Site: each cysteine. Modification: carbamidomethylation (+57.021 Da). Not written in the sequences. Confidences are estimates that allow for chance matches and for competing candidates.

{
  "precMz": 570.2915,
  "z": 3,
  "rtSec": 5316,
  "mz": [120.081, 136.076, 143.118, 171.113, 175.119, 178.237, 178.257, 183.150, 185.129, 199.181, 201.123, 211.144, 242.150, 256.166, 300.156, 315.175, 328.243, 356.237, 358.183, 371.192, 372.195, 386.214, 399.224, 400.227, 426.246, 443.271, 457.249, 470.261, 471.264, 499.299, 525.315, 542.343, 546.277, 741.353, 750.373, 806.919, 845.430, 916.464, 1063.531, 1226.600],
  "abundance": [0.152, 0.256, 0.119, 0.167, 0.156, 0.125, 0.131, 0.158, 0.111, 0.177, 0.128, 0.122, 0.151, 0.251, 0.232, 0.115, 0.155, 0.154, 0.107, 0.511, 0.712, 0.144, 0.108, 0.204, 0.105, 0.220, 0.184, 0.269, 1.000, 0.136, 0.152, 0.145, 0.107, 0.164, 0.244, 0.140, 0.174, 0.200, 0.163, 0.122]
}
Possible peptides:
- NGIPTYFAADIAYHR - 0.90
Matched intensity: 16%
Backbone bonds with an ion: 6 of 14
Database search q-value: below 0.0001
Order taken from the database: N1-T5, A9-I11, A12-H14
Matched peaks:
175.119	y1
546.277	y4
845.430	y7
916.464	y8
1063.531	y9
1226.600	y10
120.081	imm(F)
136.076	imm(Y)

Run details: The sample was prepared from Moorella thermoacetica ATCC 39073. Sample conditions: strain: ATCC 39073. Cleaved with trypsin. MS2 spectra: HCD, acquired on Orbitrap Fusion Lumos.